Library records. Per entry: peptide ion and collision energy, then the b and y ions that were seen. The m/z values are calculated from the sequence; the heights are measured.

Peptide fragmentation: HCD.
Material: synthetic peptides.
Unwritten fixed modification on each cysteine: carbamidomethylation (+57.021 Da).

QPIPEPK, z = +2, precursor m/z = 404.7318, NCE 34
147.1128   23 (y1); 226.1186   2 (b2); 244.1656   100 (y2); 373.2082   7 (y3); 470.2609   16 (y4); 583.3450   3 (y5)

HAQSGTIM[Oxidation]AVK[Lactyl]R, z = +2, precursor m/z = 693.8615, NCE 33
175.1190   12 (y1); 209.1033   100 (b2); 337.1619   13 (b3); 375.2350   4 (y2); 424.1939   3 (b4); 481.2154   3 (b5); 545.3406   6 (y4); 582.2631   4 (b6)
692.3760   6 (y5); 805.4600   3 (y6); 963.5292   17 (y8); 1012.4880   3 (b10); 1050.5612   26 (y9); 1178.6198   38 (y10); 1249.6569   23 (y11)

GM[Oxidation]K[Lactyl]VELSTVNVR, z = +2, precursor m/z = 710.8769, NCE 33
175.1190   15 (y1); 205.0641   9 (b2); 274.1874   3 (y2); 388.2303   8 (y3); 405.1802   46 (b3); 487.2987   5 (y4); 504.2487   5 (b4); 588.3464   9 (y5)
608.8484   1 (y10++); 633.2913   2 (b5); 675.3784   38 (y6); 682.3661   2 (y11++); 788.4625   35 (y7); 917.5051   100 (y8); 1016.5735   56 (y9); 1216.6896   26 (y10)

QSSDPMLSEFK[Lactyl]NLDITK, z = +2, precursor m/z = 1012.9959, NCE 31
147.1128   43 (y1); 216.0979   11 (b2); 248.1605   85 (y2); 303.1299   3 (b3); 361.2445   10 (y3); 418.1569   12 (b4); 476.2715   41 (y4); 515.2096   12 (b5)
589.3555   7 (y5); 590.3164   10 (y9++); 646.2501   13 (b6); 759.3342   41 (b7); 804.4211   29 (y13++); 903.5146   28 (y7); 1050.5830   44 (y8); 1122.4772   6 (b10)
1179.6256   28 (y9); 1266.6576   100 (y10); 1379.7417   55 (y11); 1510.7821   6 (y12); 1607.8350   25 (y13)

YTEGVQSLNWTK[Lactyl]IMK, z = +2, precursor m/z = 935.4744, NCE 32
147.1128   68 (y1); 265.1183   91 (b2); 278.1533   45 (y2); 391.2374   35 (y3); 451.1823   72 (b4); 550.2507   37 (b5); 591.3535   29 (y4); 678.3093   12 (b6)
692.4011   56 (y5); 878.4804   59 (y6); 992.5234   63 (y7); 1105.6074   28 (y8); 1192.6394   100 (y9); 1320.6980   34 (y10); 1419.7665   4 (y11); 1476.7880   4 (y12)
1605.8304   4 (y13)

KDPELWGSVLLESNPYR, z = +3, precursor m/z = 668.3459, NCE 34
175.1190   17 (y1); 218.1212   2 (y3++); 244.1292   9 (b2); 338.1823   4 (y2); 341.1819   2 (b3); 385.1976   4 (b6++); 413.7083   1 (b7++); 435.2350   38 (y3)
457.2243   2 (b8++); 470.2245   5 (b4); 506.7585   2 (b9++); 549.2780   20 (y4); 583.3086   23 (b5); 636.3100   75 (y5); 765.3526   100 (y6); 769.3879   12 (b6)
826.4094   8 (b7); 878.4366   88 (y7); 880.4543   12 (y15++); 913.4414   24 (b8); 991.5208   40 (y8); 1012.5098   44 (b9); 1090.5891   4 (y9); 1125.5939   23 (b10)
1177.6212   2 (y10); 1234.6426   4 (y11); 1238.6780   3 (b11)

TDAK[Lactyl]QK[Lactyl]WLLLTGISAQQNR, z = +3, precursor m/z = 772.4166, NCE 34
175.1190   27 (y1); 217.0819   11 (b2); 289.1619   11 (y2); 417.2205   12 (y3); 487.7543   14 (y9++); 488.2351   9 (b4); 501.7482   12 (b7++); 545.2791   20 (y4)
558.2902   12 (b8++); 616.3162   36 (y5); 703.3482   100 (y6); 816.4098   52 (b6); 816.4323   52 (y7); 873.4537   92 (y8); 974.5014   95 (y9); 1002.4891   30 (b7)
1087.5854   43 (y10); 1115.5731   41 (b8); 1200.6696   21 (y11); 1228.6572   14 (b9)